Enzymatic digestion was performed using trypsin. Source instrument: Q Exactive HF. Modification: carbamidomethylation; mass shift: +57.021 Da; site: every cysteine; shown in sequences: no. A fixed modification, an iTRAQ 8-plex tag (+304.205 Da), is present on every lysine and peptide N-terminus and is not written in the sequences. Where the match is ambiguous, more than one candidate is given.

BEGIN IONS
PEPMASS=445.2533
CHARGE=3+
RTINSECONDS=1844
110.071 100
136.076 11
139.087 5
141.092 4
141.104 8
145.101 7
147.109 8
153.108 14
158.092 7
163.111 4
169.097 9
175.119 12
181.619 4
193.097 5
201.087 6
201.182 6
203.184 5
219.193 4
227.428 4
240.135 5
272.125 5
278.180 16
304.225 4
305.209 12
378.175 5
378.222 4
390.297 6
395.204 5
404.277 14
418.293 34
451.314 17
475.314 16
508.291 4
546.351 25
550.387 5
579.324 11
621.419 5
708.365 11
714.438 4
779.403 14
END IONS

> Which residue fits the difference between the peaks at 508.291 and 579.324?
The gap comes to 71.033. The residue that fits is alanine (A), residue mass 71.037.

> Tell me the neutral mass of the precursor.
1332.738 Da; that is (m/z − 1.00728) times 3.

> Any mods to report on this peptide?
Negative.

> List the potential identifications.
#1 IHAEALGYR (secure, 99%)

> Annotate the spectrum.
175.119 [y1], 395.204 [y3], 508.291 [y4], 579.324 [y5], 708.365 [y6], 779.403 [y7], 418.293 [b1], 278.180 [b2++], 378.222 [b4++], 158.092 [y1-NH3], 378.175 [y3-NH3], 390.297 [a1], 201.087 [int(AE)], 272.125 [int(AEA)], 110.071 [immonium H], 136.076 [immonium Y]

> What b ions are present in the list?
b1, b2 and b4.

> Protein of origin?
Xylulose kinase (XYLB, A0A452FYR2), residues 436 to 444 (other genes whose proteins hold it: 1).